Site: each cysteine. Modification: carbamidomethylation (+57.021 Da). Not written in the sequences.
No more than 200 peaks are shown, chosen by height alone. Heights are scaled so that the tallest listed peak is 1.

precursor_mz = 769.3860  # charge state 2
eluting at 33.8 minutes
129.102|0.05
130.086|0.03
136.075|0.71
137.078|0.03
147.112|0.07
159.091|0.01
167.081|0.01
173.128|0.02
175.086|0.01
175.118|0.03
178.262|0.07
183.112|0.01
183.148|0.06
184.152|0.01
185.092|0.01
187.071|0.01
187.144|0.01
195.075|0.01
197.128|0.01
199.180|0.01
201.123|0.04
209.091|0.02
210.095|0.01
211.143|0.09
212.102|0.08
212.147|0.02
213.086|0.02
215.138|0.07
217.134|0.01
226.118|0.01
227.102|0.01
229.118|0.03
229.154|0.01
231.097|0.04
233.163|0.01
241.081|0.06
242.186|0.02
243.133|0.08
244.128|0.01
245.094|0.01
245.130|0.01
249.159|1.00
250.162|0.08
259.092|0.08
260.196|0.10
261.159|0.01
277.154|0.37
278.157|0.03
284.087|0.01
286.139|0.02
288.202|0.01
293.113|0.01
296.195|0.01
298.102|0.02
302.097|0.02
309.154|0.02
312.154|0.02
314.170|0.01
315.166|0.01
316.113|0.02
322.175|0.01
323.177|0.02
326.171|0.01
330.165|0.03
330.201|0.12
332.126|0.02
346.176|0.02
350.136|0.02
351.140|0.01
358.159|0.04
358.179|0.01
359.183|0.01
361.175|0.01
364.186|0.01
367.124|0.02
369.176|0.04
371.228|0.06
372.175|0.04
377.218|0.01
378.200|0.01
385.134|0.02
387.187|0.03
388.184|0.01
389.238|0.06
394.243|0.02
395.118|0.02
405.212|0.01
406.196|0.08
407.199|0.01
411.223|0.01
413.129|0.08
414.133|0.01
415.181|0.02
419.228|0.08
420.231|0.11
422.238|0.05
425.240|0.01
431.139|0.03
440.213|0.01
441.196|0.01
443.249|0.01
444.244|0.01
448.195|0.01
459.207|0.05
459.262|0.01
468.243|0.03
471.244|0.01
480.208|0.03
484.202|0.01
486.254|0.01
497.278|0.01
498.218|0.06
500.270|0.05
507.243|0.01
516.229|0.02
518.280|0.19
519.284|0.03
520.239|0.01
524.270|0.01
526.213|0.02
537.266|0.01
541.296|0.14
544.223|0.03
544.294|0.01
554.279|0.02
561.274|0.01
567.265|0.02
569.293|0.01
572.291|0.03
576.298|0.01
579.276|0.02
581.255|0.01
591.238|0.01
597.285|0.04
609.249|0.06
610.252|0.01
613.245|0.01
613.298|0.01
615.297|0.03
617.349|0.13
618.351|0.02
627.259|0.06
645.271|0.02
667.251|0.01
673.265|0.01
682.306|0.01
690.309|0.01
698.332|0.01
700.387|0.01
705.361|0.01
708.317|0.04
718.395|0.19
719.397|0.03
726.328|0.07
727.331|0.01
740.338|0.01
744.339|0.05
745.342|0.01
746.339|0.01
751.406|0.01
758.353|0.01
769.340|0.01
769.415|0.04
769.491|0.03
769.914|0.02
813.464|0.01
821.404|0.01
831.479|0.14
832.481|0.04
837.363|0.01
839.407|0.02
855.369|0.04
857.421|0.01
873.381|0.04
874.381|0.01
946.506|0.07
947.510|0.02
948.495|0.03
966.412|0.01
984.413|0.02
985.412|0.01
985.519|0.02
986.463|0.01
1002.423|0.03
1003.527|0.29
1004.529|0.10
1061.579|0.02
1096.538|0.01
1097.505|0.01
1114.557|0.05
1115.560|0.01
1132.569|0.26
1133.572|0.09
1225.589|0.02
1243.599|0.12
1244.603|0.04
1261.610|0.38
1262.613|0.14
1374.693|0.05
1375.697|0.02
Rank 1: YLEEGDLTVEEIK (very strong, 99%)
PTMs: none
Molecular formula: C68H108N14O26
Monoisotopic mass: 1536.7559 Da
Error: +1.0 ppm
Intensity explained: 67%
Bonds covered: 12 of 12
Order not shown by the fragments: none
Identified fragments:
129.102  y1-H2O
130.086  y1-NH3
136.075  immonium Y
137.078  immonium Y iso1
147.112  y1
173.128  internal TV-CO
183.112  internal TV-H2O
187.071  internal EG
187.144  internal LT-CO
197.128  internal LT-H2O
201.123  internal TV
215.138  internal LT
229.118  internal DL
231.097  internal EE-CO
241.081  internal EE-H2O
242.186  y2-H2O
243.133  internal LE
249.159  a2
250.162  a2 iso1
259.092  internal EE
260.196  y2
277.154  b2
278.157  b2 iso1
284.087  internal EGD-H2O
286.139  internal GDL
298.102  internal EEG-H2O
302.097  internal EGD
312.154  internal DLT-H2O
316.113  internal EEG
330.165  internal DLT
358.159  internal VEE
371.228  y3-H2O
372.175  internal LEE
378.200  a3
387.187  internal GDLT
388.184  b3-H2O
389.238  y3
406.196  b3
407.199  b3 iso1
415.181  internal EGDL
431.139  internal EEGD
443.249  internal LTVE
459.207  internal TVEE
471.244  internal VEEI
500.270  y4-H2O
518.280  y4
519.284  y4 iso1
617.349  y5
618.351  y5 iso1
700.387  y6-H2O
718.395  y6
719.397  y6 iso1
813.464  y7-H2O
831.479  y7
832.481  y7 iso1
946.506  y8
947.510  y8 iso1
985.519  y9-H2O
1003.527  y9
1004.529  y9 iso1
1114.557  y10-H2O
1115.560  y10-H2O iso1
1132.569  y10
1133.572  y10 iso1
1243.599  y11-H2O
1244.603  y11-H2O iso1
1261.610  y11
1262.613  y11 iso1
1374.693  y12
1375.697  y12 iso1

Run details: Digestion of the proteins employed trypsin. Instrument used: Orbitrap Fusion Lumos. Fragmentation used: HCD.